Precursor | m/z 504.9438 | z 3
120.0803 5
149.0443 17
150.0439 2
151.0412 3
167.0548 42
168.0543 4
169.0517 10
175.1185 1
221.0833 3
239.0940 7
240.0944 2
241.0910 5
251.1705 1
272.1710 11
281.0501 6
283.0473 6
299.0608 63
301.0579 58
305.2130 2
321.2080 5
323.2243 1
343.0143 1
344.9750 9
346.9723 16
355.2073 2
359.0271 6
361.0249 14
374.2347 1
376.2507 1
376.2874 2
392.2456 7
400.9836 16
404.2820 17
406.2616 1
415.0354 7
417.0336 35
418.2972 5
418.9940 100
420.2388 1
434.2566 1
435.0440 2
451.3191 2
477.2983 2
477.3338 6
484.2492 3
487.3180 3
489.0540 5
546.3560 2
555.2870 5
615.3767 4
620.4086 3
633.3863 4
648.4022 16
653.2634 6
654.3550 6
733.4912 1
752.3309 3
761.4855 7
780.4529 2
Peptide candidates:
* (tmtpro)-VPFLVAET(ph)PR (confidence 95%)
Mods: a TMTpro tag on the N-terminus and phosphorylation on T8; Precursor mass error: +1.5 ppm; Matched intensity: 16%; Bonds covered: 6 of 9; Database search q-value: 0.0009; Order not shown by the fragments: P2-F3, A6-T8
Peak assignments: 120.0803: Imm-F; 175.1185: y1; 272.1710: y2; 305.2130: cleaved tag; 355.2073: y3-H3PO4; 376.2874: a1; 404.2820: b1; 484.2492: y4-H3PO4; 555.2870: y5-H3PO4; 620.4086: a3; 648.4022: b3; 653.2634: y5; 654.3550: y6-H3PO4; 733.4912: a4; 752.3309: y6; 761.4855: b4

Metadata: Proteins were cut into peptides with trypsin. Fragmentation method: HCD.